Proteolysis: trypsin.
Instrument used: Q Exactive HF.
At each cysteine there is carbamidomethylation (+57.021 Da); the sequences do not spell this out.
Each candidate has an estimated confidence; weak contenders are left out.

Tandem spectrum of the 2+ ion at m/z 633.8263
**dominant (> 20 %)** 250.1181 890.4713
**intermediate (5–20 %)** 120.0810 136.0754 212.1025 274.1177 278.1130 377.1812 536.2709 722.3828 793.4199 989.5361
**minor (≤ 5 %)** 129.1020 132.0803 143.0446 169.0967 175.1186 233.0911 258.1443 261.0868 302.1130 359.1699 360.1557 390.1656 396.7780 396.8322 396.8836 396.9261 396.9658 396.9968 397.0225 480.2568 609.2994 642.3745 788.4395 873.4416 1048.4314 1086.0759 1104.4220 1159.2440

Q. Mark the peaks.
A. 175.1186: y1 +R; 480.2568: y4 +TGF; 609.2994: y5 +E; 722.3828: y6 +I; 793.4199: y7 +A; 890.4713: y8 +P; 989.5361: y9 +V; 278.1130: b2 +NY; 377.1812: b3 +V; 873.4416: y8-NH3; 261.0868: b2-NH3; 359.1699: b3-H2O; 360.1557: b3-NH3; 250.1181: a2; 169.0967: internal PA; 120.0810: imm(F); 136.0754: imm(Y)

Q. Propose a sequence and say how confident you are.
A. NYVPAIETGFR
Certainty: 0.99

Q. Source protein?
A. Elongation factor G, mitochondrial (A0A5K4F0D0), residues 567 to 577.

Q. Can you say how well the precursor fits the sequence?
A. Since the calculated m/z is 633.8275, the error works out to -1.9 ppm.